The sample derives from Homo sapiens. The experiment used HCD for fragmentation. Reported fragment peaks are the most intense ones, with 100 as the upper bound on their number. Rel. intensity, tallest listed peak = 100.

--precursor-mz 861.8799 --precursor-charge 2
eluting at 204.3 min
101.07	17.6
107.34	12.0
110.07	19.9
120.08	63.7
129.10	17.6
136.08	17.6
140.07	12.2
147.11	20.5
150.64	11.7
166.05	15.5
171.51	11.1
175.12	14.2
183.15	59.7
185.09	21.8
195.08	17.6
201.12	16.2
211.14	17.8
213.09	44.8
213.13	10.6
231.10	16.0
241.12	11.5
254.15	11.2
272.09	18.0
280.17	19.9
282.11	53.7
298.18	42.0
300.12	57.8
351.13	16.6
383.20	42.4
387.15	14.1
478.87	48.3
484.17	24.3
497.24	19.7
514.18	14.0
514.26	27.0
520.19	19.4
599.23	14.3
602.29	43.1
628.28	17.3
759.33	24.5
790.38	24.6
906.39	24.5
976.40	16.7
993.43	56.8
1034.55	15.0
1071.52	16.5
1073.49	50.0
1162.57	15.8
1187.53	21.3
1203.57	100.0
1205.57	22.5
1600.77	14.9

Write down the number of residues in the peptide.
Residues: 15.

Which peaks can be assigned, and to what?
1203.57 → y10
120.08 → imm. F
183.15 → internal PL-CO
300.12 → b3-H2O
993.43 → y8
213.09 → b2-H2O
602.29 → y10(2+)
383.20 → y3
298.18 → internal PLS
759.33 → y6
906.39 → y7
280.17 → internal PLS-H2O
110.07 → imm. H
497.24 → y4
520.19 → b5
211.14 → internal PL
628.28 → y5
976.40 → y8-NH3
201.12 → internal LS
231.10 → b2
599.23 → b6-H2O
387.15 → b4-H2O

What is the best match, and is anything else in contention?
1. ETSSDPLSFMMNHLN, 99%

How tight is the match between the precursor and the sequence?
The error is +3.7 ppm relative to the theoretical m/z of 861.8767.

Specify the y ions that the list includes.
y3, y4, y5, y6, y7, y8 and y10.

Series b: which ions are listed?
b2 and b5.

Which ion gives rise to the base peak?
For m/z 1203.57, the assignment is y10: the last 10 residues (PLSFMMNHLN), charge 1+.